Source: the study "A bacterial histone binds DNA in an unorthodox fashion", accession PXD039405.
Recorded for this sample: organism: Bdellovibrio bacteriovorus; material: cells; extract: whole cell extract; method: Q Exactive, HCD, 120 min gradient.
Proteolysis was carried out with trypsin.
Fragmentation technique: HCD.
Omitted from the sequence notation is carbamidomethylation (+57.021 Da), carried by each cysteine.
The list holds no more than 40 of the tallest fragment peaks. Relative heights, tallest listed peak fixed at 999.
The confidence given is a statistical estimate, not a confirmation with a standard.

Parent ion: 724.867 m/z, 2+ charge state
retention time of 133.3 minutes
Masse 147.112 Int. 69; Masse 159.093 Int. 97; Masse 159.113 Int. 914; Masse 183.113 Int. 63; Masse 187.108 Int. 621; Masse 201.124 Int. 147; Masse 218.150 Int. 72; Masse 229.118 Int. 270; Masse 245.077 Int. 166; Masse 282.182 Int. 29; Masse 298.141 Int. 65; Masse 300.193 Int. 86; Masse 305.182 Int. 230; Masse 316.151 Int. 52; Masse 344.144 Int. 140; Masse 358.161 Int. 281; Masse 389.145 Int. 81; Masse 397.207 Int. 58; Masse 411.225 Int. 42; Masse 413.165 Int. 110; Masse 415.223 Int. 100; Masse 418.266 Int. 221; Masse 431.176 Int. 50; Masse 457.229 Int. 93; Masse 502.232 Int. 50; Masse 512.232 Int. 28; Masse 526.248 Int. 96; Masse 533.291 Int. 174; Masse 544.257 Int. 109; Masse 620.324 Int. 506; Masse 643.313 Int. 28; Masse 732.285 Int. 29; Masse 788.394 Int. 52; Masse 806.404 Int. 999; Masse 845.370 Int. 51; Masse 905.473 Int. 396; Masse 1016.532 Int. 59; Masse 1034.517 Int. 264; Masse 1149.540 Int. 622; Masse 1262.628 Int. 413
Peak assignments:
147.112 y1+ +K
218.150 y2+ +A
305.182 y3+ +S
418.266 y4+ +L
533.291 y5+ +D
620.324 y6+ +S
806.404 y7+ +W
905.473 y8+ +V
1034.517 y9+ +E
1149.540 y10+ +D
1262.628 y11+ +I
187.108 b2+ +SV
300.193 b3+ +I
415.223 b4+ +D
544.257 b5+ +E
201.124 y2-NH3+
788.394 y7-H2O+
282.182 b3-H2O+
397.207 b4-H2O+
526.248 b5-H2O+
159.113 a2+
229.118 int ID
245.077 int DE
298.141 int SDL-H2O
316.151 int SDL
344.144 int DEV
358.161 int IDE
389.145 int WSD
457.229 int VIDE
502.232 int EVWS
159.093 imm. W
Suggested sequence: SVIDEVWSDLSAK
Posterior probability: 99%
Calculated mass: 1447.7195 Da; Matched intensity: 94%; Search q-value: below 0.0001; From protein: Mannose-6-phosphate isomerase (manA, Q6MJ64); Residues whose order the peaks leave open: S1-V2